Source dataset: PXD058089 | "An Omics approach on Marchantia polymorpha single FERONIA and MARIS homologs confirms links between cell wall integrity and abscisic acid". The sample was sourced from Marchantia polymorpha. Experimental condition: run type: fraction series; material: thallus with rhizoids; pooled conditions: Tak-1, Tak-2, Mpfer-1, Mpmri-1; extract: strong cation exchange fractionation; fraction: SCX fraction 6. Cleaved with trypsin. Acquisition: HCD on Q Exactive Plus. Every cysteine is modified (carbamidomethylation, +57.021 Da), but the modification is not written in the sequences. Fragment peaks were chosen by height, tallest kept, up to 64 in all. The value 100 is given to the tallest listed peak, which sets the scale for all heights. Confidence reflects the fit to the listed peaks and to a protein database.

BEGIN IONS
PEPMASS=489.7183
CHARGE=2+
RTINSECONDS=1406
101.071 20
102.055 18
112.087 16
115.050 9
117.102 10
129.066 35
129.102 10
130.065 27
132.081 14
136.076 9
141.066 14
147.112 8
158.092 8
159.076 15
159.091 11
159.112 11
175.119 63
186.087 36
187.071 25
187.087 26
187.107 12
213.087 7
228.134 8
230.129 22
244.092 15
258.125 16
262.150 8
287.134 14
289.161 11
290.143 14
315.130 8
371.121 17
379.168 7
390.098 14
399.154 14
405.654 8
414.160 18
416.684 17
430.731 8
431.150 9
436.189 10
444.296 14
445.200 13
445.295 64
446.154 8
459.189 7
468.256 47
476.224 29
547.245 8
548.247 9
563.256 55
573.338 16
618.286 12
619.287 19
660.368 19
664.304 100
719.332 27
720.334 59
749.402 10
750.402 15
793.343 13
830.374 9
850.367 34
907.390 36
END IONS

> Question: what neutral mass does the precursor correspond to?
Using (m/z − 1.00728) × 2, the mass is 977.422 Da.

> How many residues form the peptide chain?
Peptide length = 9 residues.

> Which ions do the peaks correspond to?
101.071 = a(2); 102.055 = Imm-E; 112.087 = Imm-R-NH3; 129.066 = b(2); 158.092 = a(3); 159.091 = Imm-W; 175.119 = y(1); 186.087 = b(3); 244.092 = internal GGE; 287.134 = a(4); 290.143 = y(2); 315.130 = b(4); 416.684 = y(7)-H2O²⁺; 476.224 = y(3); 563.256 = y(4); 664.304 = y(5); 793.343 = y(6); 850.367 = y(7); 907.390 = y(8)

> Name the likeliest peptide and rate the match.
{"AGGETSWDR": "high"}

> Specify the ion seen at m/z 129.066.
m/z 129.066 is due to b(2), that is, the first 2 residues (AG), charge 1+.